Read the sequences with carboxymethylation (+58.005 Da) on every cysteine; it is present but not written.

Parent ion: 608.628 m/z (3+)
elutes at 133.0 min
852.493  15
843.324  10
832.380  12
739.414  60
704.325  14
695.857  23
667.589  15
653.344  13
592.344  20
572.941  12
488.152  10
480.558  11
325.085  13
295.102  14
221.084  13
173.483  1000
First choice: YCYLQNEIFGLFQK
Confidence: fairly confident
Mods: only the fixed ones; Calculated mass: 1822.8600 Da; Matched intensity: 10%; Cleavages seen: 6 of 13; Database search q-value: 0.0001; Precursor neutral mass: 1822.862 Da
Peak labels: {"b2": 325.09, "b3": 488.15, "y5": 592.34, "y6": 739.41, "b6": 843.32, "y7": 852.49}

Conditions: Taxonomy: Sus scrofa. Vocal fold dECM made by NaCl lysis, nuclease and isopropanol washes, then cryomilling. Lysates run as a single stacking gel band, reduced with DTT, alkylated with iodoacetic acid, trypsin digested. Nano-LC C18 3 h gradient, Orbitrap Fusion, HCD top speed. Conditions of this sample: material: vocal fold; treatment: native (not decellularized). The peptides come from proteins digested with trypsin. Data were collected on Orbitrap Fusion.